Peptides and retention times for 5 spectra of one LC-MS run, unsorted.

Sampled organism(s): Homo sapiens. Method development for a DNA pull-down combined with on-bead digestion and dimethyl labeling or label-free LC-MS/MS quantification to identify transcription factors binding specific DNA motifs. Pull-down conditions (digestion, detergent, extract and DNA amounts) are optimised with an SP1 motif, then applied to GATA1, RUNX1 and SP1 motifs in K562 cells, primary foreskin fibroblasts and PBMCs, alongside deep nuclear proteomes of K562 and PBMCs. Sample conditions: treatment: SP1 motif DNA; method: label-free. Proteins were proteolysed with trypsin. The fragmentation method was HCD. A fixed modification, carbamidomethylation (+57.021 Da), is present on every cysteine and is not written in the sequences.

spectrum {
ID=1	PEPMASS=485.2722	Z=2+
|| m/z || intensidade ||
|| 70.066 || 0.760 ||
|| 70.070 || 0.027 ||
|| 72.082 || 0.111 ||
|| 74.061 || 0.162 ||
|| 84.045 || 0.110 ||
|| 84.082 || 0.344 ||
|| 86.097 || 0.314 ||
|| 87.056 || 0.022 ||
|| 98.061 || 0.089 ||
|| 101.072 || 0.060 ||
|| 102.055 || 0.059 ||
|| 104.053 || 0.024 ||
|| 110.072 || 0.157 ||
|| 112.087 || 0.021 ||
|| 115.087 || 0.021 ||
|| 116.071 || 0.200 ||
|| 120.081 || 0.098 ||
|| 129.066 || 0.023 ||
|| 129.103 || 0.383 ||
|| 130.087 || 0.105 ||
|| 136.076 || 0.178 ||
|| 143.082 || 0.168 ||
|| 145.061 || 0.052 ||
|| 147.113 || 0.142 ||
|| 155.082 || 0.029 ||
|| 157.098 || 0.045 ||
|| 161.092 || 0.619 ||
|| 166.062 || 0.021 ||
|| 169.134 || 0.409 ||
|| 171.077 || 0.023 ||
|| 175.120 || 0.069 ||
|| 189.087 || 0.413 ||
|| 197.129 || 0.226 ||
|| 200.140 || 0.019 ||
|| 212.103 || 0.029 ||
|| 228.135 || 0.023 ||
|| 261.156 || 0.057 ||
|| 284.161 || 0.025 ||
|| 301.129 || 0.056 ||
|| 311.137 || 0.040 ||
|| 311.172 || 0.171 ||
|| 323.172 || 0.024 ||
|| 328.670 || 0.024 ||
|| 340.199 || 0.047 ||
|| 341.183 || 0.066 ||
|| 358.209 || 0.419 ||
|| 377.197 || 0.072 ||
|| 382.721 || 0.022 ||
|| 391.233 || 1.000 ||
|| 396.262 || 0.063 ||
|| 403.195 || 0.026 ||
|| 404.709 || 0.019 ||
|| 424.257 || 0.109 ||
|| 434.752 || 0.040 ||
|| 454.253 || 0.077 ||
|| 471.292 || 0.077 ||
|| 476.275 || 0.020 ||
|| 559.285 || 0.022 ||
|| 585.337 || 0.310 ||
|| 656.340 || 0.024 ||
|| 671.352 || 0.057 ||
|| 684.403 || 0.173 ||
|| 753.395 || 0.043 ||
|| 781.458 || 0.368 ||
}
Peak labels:
147.113 y1 +K
261.156 y2 +N
358.209 y3 +P
471.292 y4 +L
585.337 y5 +N
684.403 y6 +V
781.458 y7 +P
391.233 y7^2
434.752 y8^2 +S
189.087 b2 +TS
129.103 y1-18
130.087 y1-17
340.199 y3-18
341.183 y3-17
382.721 y7-17^2
171.077 b2-18
74.061 a1
161.092 a2
169.134 int PV-28
197.129 int PV
200.140 int NL-28
212.103 int PN
228.135 int NL
284.161 int SPV
311.172 int PVN
424.257 int PVNL
70.066 P immonium
72.082 V immonium
84.082 K-17 immonium
86.097 L/I immonium
87.056 N immonium
First choice: TSPVNLPNK
How sure: high, 99%
Competing matches: none
Eluted at 34.3 min

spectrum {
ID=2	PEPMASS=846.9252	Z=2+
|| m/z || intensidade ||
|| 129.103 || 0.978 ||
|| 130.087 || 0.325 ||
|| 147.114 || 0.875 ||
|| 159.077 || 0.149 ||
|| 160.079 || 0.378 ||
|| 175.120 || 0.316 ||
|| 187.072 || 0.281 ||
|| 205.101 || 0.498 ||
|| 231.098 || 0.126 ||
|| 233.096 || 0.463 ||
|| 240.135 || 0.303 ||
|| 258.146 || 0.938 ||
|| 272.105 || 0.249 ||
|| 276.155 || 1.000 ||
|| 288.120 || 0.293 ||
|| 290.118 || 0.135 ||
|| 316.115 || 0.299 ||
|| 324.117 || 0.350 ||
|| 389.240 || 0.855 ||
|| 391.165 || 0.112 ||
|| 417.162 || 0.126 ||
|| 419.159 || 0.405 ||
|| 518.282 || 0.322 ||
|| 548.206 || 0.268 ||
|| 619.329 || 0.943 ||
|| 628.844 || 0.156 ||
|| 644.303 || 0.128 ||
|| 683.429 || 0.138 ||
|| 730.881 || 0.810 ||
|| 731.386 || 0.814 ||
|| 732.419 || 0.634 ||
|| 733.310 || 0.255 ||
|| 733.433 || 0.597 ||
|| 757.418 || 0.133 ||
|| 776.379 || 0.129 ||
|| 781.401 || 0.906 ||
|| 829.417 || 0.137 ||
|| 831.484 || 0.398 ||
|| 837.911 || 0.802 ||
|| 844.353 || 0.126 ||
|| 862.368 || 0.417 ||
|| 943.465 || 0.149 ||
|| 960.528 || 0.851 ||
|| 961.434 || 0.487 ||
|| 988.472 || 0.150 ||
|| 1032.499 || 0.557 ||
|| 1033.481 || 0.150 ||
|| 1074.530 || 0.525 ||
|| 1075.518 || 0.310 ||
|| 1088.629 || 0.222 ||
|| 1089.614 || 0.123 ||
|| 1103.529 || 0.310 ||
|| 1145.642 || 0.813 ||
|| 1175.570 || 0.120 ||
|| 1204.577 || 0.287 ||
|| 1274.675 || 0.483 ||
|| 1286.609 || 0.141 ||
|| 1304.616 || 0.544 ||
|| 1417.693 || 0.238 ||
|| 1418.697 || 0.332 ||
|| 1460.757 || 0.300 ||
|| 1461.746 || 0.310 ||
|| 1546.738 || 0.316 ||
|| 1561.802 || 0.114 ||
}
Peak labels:
147.114 y1 +K
276.155 y2 +E
389.240 y3 +I
518.282 y4 +E
619.329 y5 +T
732.419 y6 +I
831.484 y7 +V
960.528 y8 +E
1088.629 y9 +K
1145.642 y10 +G
1274.675 y11 +E
1460.757 y13 +GE
730.881 y13^2
1561.802 y14 +T
781.401 y14^2
233.096 b2 +MT
290.118 b3 +G
419.159 b4 +E
548.206 b5 +E
733.310 b7 +GK
862.368 b8 +E
961.434 b9 +V
1074.530 b10 +I
1175.570 b11 +T
1304.616 b12 +E
1417.693 b13 +I
1546.738 b14 +E
129.103 y1-18
130.087 y1-17
258.146 y2-18
628.844 y11-18^2
272.105 b3-18
844.353 b8-18
1286.609 b12-18
644.303 b12-17^2
205.101 a2
391.165 a4
837.911 precursor-18^2
159.077 int TG
187.072 int GE
231.098 int TE
288.120 int TGE
316.115 int GEE
417.162 int TGEE
731.386 y13^2 isotope
1418.697 b13 isotope
First choice: MTGEEGKEVITEIEK
How sure: high, 99%
Competing matches: none
Eluted at 59.8 min

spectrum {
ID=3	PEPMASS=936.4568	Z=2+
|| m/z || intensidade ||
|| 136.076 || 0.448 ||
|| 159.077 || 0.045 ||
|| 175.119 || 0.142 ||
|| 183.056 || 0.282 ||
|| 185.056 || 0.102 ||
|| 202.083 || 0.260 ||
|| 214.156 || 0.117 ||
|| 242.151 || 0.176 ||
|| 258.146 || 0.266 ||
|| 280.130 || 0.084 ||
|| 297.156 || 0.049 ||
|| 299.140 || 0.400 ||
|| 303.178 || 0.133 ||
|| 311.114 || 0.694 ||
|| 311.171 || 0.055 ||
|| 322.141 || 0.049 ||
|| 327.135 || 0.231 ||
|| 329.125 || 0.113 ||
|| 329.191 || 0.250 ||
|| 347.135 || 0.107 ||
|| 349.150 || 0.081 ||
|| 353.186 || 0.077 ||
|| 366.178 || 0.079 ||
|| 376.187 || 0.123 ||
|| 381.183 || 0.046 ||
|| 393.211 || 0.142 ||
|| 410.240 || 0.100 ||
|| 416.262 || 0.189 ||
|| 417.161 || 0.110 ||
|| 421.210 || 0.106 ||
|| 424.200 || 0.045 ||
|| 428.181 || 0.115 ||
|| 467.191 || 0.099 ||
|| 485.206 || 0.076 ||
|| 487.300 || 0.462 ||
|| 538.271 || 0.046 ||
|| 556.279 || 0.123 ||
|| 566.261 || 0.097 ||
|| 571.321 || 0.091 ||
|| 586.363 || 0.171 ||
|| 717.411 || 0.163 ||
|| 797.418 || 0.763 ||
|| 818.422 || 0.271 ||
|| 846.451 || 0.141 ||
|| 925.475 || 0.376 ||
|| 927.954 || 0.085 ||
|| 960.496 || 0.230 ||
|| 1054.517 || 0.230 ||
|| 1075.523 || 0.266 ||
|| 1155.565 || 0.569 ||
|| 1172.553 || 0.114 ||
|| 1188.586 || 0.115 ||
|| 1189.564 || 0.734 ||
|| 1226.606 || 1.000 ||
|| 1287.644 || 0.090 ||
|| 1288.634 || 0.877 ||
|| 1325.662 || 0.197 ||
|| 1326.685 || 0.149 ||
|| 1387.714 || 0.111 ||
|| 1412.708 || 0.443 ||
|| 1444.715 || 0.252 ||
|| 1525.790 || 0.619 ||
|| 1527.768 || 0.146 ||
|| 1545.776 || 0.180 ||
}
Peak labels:
175.119 y1 +R
303.178 y2 +Q
416.262 y3 +L
487.300 y4 +A
586.363 y5 +V
717.411 y6 +M
846.451 y7 +E
960.496 y8 +N
1075.523 y9 +N[+0.9840]
538.271 y9^2
1189.564 y10 +N
1288.634 y11 +V
1387.714 y12 +V
1444.715 y13 +G
1545.776 y14 +T
327.135 b2 +YY
428.181 b3 +T
485.206 b4 +G
1527.768 y14-18
467.191 b4-18
566.261 b5-18
299.140 a2
159.077 int TG
214.156 int LQ-28
242.151 int LQ
258.146 int TGV
322.141 int YTG
421.210 int YTGV
136.076 Y immonium
First choice: YYTGVVNN[+0.9840]NEMVALQR
How sure: fairly high, 95%
Competing matches: none
Eluted at 76.0 min

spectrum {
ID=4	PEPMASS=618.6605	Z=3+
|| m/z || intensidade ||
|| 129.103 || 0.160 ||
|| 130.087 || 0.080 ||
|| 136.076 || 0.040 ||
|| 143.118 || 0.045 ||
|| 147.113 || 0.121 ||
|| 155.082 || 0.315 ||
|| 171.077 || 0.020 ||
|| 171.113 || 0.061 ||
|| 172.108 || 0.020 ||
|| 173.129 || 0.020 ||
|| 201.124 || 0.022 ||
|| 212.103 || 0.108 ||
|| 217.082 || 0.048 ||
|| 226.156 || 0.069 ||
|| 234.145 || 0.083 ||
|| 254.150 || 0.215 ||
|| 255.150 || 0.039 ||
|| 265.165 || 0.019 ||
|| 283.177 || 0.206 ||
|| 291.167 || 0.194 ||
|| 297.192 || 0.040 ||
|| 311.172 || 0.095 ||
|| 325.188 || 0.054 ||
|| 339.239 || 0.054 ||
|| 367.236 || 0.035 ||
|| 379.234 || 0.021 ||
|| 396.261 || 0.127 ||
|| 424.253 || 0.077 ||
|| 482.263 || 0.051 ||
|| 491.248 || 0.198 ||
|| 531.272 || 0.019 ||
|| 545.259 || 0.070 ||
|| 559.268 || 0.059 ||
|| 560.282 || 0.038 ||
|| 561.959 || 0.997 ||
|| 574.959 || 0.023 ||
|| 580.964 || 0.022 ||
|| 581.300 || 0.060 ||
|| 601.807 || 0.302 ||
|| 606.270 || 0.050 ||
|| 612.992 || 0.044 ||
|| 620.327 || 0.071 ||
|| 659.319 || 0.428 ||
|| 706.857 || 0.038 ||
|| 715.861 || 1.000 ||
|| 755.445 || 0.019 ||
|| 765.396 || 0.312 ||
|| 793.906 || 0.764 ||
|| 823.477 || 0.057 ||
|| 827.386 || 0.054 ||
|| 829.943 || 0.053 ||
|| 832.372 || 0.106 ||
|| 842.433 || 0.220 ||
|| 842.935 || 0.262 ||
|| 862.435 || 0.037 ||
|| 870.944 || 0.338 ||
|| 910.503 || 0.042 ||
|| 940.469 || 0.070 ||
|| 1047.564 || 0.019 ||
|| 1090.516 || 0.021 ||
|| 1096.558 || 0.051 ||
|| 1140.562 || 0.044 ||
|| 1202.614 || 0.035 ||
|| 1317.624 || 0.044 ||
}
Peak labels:
147.113 y1 +K
234.145 y2 +S
291.167 y3 +G
491.248 y5 +AE
606.270 y6 +D
832.372 y8 +PE
545.259 y10^2 +TR
1202.614 y11 +L
601.807 y11^2
1317.624 y12 +D
659.319 y12^2
715.861 y13^2 +I
765.396 y14^2 +V
793.906 y15^2 +G
842.433 y16^2 +P
561.959 y16^3
870.944 y17^2 +G
580.964 y17^3
171.113 b2 +LG
325.188 b4 +PG
424.253 b5 +V
129.103 y1-18
130.087 y1-17
706.857 y13-18^2
862.435 y17-17^2
143.118 a2
297.192 a4
396.261 a5
155.082 int GP
212.103 int GPG
254.150 int PGV
311.172 int GPGV
367.236 int PGVI
482.263 int PGVID
842.935 y16^2 isotope
First choice: LGPGVIDLTRPEDAEGSK
How sure: high, 99%
Competing matches: none
Eluted at 68.5 min

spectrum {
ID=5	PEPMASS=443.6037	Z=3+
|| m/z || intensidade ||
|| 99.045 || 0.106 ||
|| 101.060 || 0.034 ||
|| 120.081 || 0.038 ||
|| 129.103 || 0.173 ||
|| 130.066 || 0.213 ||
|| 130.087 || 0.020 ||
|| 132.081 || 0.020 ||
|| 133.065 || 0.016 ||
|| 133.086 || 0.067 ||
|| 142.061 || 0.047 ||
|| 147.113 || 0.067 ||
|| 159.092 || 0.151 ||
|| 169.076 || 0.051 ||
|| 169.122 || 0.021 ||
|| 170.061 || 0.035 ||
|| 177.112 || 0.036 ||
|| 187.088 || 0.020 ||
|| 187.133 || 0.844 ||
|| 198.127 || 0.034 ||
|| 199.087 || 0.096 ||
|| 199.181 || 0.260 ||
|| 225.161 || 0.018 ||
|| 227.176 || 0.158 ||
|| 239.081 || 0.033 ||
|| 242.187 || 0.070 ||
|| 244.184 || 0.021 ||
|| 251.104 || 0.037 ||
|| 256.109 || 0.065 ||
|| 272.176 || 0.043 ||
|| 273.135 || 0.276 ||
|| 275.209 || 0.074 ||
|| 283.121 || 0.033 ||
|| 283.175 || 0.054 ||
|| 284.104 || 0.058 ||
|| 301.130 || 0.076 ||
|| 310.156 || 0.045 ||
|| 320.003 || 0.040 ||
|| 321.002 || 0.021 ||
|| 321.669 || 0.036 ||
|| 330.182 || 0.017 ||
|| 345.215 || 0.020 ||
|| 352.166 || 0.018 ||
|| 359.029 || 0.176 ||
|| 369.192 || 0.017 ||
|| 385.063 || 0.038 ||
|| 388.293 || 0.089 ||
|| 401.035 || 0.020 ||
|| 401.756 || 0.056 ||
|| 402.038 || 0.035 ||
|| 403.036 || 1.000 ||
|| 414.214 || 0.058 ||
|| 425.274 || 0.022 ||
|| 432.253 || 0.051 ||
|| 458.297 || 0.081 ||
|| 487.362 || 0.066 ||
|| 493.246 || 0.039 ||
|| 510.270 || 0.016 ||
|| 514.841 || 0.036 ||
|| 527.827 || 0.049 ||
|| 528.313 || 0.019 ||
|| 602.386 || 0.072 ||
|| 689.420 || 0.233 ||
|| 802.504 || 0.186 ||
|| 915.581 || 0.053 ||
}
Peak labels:
147.113 y1 +K
275.209 y2 +K
388.293 y3 +L
487.362 y4 +V
244.184 y4^2
602.386 y5 +D
689.420 y6 +S
345.215 y6^2
802.504 y7 +L
401.756 y7^2
915.581 y8 +L
458.297 y8^2
514.841 y9^2 +L
301.130 b2 +NW
414.214 b3 +L
129.103 y1-18
130.087 y1-17
283.121 b2-18
284.104 b2-17
510.270 b4-17
273.135 a2
159.092 W immonium
First choice: NWLLLSDVLKK
How sure: high, 99%
Competing matches: none
Eluted at 105.3 min